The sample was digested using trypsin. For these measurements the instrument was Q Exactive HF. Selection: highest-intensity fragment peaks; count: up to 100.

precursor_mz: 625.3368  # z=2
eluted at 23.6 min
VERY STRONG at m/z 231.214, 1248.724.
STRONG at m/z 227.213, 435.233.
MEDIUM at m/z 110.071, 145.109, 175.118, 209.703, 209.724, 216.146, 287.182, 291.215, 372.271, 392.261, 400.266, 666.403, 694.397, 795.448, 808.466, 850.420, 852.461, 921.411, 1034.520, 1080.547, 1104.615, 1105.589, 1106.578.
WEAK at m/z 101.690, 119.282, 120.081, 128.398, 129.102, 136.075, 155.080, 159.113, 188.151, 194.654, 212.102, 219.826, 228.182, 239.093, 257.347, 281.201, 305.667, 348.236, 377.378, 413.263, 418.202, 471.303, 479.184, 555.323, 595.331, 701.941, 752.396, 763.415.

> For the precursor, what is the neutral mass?
Taking the proton mass 1.00728 off the m/z and then multiplying by 2 gives 1248.659 Da.

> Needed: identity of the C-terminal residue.
Arginine, R.

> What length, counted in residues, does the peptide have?
Number of residues: 11.

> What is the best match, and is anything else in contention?
(+144.10)-AALAAASDPYR, probability 98%

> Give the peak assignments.
175.118: y1, 435.233: y3, 1034.520: y10, 216.146: b1, 287.182: b2, 400.266: b3, 471.303: b4, 418.202: y3-17, 188.151: a1, 372.271: a3, 136.075: immonium Y, 145.109: intact tag

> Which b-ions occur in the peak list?
b1, b2, b3 and b4.

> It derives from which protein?
Uncharacterized protein (TRITD_7Av1G094350, A0A9R0Z9T6, Triticum turgidum), residues 91 to 101 (shared; other genes: 4).